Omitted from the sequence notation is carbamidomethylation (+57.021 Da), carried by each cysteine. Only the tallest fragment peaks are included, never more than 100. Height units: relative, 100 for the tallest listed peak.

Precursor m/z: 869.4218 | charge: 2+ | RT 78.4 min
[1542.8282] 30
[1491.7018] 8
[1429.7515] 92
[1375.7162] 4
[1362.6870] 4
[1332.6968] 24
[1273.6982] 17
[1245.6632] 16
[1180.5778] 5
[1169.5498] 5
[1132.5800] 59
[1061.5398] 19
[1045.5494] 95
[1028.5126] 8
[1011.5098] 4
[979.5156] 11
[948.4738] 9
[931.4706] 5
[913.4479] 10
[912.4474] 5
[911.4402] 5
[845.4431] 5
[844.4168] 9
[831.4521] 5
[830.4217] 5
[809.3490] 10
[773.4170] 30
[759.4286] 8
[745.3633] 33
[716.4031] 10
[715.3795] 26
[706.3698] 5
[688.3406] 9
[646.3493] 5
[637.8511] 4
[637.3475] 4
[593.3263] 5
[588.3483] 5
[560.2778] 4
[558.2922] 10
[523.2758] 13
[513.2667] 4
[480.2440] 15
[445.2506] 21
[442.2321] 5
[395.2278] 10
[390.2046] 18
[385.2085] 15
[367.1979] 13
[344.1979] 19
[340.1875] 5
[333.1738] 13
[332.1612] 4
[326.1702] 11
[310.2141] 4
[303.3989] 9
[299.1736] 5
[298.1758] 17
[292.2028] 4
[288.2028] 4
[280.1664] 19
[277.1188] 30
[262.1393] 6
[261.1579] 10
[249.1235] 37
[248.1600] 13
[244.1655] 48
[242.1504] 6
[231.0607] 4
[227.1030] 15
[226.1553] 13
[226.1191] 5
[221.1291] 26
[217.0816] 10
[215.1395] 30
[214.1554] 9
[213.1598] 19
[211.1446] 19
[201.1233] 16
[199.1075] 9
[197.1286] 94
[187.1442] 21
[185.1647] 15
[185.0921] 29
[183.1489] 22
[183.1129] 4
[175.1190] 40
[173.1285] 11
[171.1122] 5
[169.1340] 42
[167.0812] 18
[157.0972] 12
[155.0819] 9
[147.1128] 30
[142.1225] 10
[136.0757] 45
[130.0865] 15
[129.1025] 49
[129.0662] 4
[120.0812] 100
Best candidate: KPLETLYGYDYFTK
Confidence: very likely
Matched intensity: 17%
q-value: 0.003
Protein: AB hydrolase-1 domain-containing protein (BPHL, A0ABI7ZMW6)
Location: 191-204
Taxon: Felis catus
Order taken from the database: K1-P2, L3-T5, L6-D10
Explained peaks: imm. F (120.08), y1-H2O (129.10), y1-NH3 (130.09), imm. Y (136.08), y1 (147.11), b2 (226.16), y2 (248.16), y3 (395.23), y4 (558.29), y9 (1169.55), b10 (1180.58)
Probably mixed in: VPLPSLSPTMQAGTIAR [z=2] - y1 (175.12), b2 (197.13), b3 (310.21), y6 (588.35), y7 (716.40), y10 (1045.55), y11 (1132.58), y12 (1245.66), y13 (1332.70), y14 (1429.75), y15 (1542.83)

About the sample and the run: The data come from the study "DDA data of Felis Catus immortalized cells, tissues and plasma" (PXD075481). The origin of the sample is Felis catus. Experimental condition: material: brain tissue; health: healthy. Digestion: trypsin. Acquisition: HCD on Q Exactive HF.